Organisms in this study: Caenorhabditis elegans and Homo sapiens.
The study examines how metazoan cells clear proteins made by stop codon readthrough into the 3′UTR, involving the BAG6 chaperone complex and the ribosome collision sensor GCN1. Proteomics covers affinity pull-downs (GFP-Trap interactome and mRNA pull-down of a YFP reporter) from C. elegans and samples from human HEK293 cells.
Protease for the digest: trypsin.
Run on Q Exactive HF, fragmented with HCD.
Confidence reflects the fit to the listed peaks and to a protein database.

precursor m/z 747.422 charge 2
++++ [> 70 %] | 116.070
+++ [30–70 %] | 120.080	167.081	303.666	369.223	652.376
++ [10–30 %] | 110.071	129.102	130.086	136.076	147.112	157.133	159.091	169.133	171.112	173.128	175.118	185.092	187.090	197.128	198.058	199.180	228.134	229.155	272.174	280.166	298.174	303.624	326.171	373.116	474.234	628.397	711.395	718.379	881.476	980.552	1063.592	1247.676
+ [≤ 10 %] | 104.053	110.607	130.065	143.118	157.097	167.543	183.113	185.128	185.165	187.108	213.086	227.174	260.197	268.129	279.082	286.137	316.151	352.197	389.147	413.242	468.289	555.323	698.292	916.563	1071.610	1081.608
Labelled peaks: y1 = 116.07; imm. H = 110.07; b8 = 881.48; b9 = 980.55; b10-H2O = 1063.59; y2 = 229.16; y3-H2O = 298.17; b12-H2O = 1247.68; a2 = 173.13; b6 = 711.40; b10 = 1081.61; int(TPS-H2O) = 268.13; y4 = 413.24; imm. M = 104.05; b2-H2O = 183.11; int(TPS) = 286.14; b9-CH4SO = 916.56
Ranking:
* LSLM(+15.99)LHGLVTPSLP [very likely]
Theoretical neutral mass: 1492.8323 Da
Share of listed intensity explained: 28%
From protein: Enhancer of mRNA-decapping protein 4 (EDC4, Q6P2E9)
Residues: 1388-1401
Organism: Homo sapiens